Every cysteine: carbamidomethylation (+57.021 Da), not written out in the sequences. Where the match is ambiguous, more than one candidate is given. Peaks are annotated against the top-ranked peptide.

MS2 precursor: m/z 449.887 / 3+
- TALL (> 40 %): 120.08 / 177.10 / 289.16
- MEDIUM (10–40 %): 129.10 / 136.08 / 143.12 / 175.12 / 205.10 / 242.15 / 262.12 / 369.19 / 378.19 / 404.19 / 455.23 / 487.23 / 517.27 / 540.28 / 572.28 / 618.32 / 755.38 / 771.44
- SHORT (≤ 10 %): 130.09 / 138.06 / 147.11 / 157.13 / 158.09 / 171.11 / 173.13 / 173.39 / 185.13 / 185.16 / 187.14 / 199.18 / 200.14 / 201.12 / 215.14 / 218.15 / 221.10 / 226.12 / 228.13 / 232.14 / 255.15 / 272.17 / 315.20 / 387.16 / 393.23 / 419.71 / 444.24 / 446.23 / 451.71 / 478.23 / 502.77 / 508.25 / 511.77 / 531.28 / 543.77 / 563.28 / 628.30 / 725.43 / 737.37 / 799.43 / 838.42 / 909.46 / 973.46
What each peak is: 120.08 = immonium F; 143.12 = internal GI-CO; 157.13 = internal IA-CO; 158.09 = y1-NH3; 171.11 = internal GI; 175.12 = y1; 177.10 = a2; 185.13 = internal IA; 187.14 = internal TL-CO; 205.10 = b2; 215.14 = internal TL; 232.14 = y2; 242.15 = internal GIA; 262.12 = b3; 289.16 = y3; 369.19 = y7-H2O 2+; 378.19 = y7 2+; 387.16 = y4-NH3; 404.19 = y4; 419.71 = y8-CH4SO 2+; 451.71 = y8 2+; 455.23 = y9-CH4SO 2+; 478.23 = y9-H2O 2+; 487.23 = y9 2+; 511.77 = y10-CH4SO 2+; 517.27 = y5; 540.28 = y11-CH4SO 2+; 543.77 = y10 2+; 572.28 = y11 2+; 618.32 = y6; 737.37 = y7-H2O; 755.38 = y7; 838.42 = y8-CH4SO; 909.46 = y9-CH4SO; 973.46 = y9
Best match: GFGIAM[Oxidation]HTLDGGR
ID confidence: almost certain, 99%
Modified residues: oxidation on M6 | Molecular formula: C57H90N18O18S | Calculated mass: 1346.6401 Da | Bonds covered: 11 of 12 | Order not shown by the fragments: G1-F2

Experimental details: Experimental condition: organism: human gut microbiota; material: fecal microbes (stool). Peptides were generated by digestion with trypsin. Setup: Orbitrap Fusion, HCD.